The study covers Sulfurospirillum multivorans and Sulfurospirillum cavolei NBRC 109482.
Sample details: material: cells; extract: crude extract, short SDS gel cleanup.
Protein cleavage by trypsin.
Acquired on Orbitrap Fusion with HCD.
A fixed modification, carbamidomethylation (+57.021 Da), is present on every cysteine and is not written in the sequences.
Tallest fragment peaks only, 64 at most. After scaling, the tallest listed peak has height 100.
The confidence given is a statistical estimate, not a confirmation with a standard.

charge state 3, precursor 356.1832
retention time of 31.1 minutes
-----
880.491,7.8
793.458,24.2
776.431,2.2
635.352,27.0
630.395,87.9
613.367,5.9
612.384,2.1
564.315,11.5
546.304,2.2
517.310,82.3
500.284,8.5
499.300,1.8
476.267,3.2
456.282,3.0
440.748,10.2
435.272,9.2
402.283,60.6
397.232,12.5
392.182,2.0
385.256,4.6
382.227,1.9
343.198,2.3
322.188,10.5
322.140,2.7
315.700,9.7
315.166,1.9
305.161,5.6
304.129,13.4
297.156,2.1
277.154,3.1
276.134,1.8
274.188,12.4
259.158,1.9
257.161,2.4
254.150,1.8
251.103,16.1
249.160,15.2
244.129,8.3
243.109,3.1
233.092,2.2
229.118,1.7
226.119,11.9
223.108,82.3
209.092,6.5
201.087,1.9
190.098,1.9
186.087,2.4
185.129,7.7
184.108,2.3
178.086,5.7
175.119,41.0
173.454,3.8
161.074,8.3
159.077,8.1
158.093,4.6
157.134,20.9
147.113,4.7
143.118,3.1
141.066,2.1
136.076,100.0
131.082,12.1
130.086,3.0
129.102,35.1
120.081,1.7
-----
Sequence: GMDKAEIFR - probable
Modified residues: none; Formula: C46H75N13O14S; Monoisotopic mass: 1065.5277 Da; Precursor mass error: +0.1 ppm; Backbone bonds with an ion: 6 of 8; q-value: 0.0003; From protein: L-proline glycine betaine ABC transport system ATP-binding protein ProV (proV, A0AA86AJD5); Protein positions: 29-37; Organism: Sulfurospirillum multivorans; Measured neutral mass: 1065.528 Da; Stretches of unproven order: G1-D3
Peak labels:
m/z 175.119: y(1)
m/z 322.188: y(2)
m/z 435.272: y(3)
m/z 564.315: y(4)
m/z 635.352: y(5)
m/z 382.227: y(6)++
m/z 158.093: y(1)-NH3
m/z 305.161: y(2)-NH3
m/z 546.304: y(4)-H2O
m/z 161.074: a(2)
m/z 120.081: imm. F